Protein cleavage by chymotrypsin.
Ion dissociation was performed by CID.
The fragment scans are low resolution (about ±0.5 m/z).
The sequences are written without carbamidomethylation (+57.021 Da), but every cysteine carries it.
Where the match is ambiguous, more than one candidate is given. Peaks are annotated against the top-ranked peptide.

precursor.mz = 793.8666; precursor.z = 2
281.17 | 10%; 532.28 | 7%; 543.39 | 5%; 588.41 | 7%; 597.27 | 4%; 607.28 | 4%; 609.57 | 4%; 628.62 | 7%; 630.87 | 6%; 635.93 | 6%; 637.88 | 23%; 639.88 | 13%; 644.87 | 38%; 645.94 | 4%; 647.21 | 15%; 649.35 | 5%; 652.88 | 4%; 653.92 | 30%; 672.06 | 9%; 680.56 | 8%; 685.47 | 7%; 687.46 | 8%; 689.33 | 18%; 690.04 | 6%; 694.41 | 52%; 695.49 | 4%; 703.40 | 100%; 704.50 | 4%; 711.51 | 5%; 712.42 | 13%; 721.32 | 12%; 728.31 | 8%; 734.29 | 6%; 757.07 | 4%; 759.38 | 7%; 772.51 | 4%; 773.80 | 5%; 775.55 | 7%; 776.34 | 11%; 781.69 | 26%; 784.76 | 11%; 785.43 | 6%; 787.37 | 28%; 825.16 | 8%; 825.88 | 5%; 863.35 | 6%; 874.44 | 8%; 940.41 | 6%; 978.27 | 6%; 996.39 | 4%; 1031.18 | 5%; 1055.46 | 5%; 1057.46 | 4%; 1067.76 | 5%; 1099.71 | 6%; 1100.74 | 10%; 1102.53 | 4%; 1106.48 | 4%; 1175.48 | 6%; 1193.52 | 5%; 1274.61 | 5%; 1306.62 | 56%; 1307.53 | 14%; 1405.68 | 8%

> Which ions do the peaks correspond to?
y2+ (281.17), b5+ (532.28), y5+ (609.57), b12-H2O++ (644.87), b6+ (647.21), b12++ (653.92), b13-H2O++ (694.41), b13++ (703.40), b7+ (734.29), p-H2O++ (784.76), b8+ (863.35), y8+ (940.41), b9+ (978.27), y9+ (1055.46), b10+ (1106.48), b11-H2O+ (1175.48), b11+ (1193.52), b12+ (1306.62), b12+ iso1 (1307.53), b13+ (1405.68)

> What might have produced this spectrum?
MATDLDSEDKSLVY
Confidence: firm

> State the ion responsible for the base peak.
The ion b13++ gives the peak at m/z 703.40; it corresponds to the first 13 residues (MATDLDSEDKSLV), charge 2+.

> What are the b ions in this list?
b5, b6, b7, b8, b9, b10, b11, b12 and b13.

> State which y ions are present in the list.
y2, y5, y8 and y9.